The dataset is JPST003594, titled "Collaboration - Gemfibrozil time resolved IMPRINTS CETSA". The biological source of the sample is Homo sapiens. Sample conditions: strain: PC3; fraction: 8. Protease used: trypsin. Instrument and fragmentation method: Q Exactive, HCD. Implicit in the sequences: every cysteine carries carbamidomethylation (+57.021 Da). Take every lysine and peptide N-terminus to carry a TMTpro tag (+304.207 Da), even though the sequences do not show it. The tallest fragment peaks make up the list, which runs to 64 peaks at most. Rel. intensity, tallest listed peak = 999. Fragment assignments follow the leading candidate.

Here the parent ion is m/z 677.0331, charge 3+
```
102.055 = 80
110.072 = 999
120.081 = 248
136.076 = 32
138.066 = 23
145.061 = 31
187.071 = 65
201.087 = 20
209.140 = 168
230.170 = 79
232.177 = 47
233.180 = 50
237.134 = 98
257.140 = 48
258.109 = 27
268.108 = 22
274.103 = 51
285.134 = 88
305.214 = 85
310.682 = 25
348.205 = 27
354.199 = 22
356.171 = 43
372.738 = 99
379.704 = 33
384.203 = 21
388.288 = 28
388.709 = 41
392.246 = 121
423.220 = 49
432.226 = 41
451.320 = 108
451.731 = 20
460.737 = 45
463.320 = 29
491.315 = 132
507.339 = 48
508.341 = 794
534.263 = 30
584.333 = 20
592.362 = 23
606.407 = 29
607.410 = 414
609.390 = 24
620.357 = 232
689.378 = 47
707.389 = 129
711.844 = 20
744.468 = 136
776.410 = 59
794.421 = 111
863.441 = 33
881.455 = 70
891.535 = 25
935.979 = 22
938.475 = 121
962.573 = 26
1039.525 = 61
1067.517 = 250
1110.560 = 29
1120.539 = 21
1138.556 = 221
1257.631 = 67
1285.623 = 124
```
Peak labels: y1 +K 451.32; y2 +G 508.34; y3 +V 607.41; y4 +H 744.47; y4(2+) 372.74; y5 +F 891.54; y6 +A 962.57; b1 +S 392.25; b2 +V 491.32; b3 +E 620.36; b4 +S 707.39; b5 +S 794.42; b6 +S 881.46; b7 +G 938.48; b8 +E 1067.52; b9 +A 1138.56; b10 +F 1285.62; b11(2+) +H 711.84; b4-18 689.38; b5-18 776.41; b6-18 863.44; b9-18 1120.54; a2 463.32; a3 592.36; a8 1039.53; a9 1110.56; a10 1257.63; SG internal 145.06; GE internal 187.07; EA internal 201.09; HV-28 internal 209.14; HV internal 237.13; FH-28 internal 257.14; GEA internal 258.11; SGE internal 274.10; FH internal 285.13; AFH internal 356.17; FHV internal 384.20; immonium E 102.06; immonium H 110.07; immonium F 120.08; cleaved tag 305.21
Proposed sequence: SVESSSGEAFHVGK
Estimated confidence: near certain
Mods: only the fixed ones
Calculated monoisotopic mass: 2028.0773 Da
Mass error: +0.1 ppm
Share of listed intensity explained: 88%
Bonds covered: 13 of 13
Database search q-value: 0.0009
Cleavage: one end was not made by the enzyme
Order taken from the database: none